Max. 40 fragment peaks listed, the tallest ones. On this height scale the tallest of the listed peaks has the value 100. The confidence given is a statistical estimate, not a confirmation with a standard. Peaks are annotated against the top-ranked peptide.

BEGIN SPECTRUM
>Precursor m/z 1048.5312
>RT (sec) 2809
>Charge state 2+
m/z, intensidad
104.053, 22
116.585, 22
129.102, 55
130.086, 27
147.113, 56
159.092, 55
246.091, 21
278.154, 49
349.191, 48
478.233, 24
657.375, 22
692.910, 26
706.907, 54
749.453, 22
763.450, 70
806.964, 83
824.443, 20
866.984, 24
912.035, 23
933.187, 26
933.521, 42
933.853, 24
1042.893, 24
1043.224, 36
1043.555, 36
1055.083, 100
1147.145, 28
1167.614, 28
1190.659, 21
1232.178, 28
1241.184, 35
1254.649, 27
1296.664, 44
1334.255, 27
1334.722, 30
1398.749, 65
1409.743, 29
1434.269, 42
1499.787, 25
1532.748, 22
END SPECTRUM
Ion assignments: y1 147.11; y6 824.44; y9 1167.61; y10 1296.66; y11 1409.74; b2 246.09; y1-H2O 129.10; y1-NH3 130.09; M immonium 104.05; W immonium 159.09
Putative peptide: MNAQELIETLEWRYATK, 0.90
Modifications: none
Elemental formula: C93H146N24O29S
Share of listed intensity explained: 25%
Cleavages seen: 6 of 16
Protein match: Nitroreductase (Amuc_1440, B2UKY9)
Observed mass: 2095.048 Da
Termini: one end was not made by the enzyme
Order not shown by the fragments: M1-N2, A3-L6, T9-E11, W12-T16

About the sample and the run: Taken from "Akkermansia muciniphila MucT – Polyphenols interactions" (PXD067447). This one is from Akkermansia muciniphila ATCC BAA-835. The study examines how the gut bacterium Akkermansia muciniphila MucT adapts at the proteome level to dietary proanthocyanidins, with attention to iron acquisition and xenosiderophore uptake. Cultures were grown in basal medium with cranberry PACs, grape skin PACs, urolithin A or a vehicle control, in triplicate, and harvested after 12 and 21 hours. Experimental condition: strain: MucT (ATCC BAA-835); material: cells; medium: basal medium; treatment: vehicle control; time: 21 h. Protease used: trypsin. The fragmentation method was HCD, and the measurements were made on Orbitrap Exploris 480.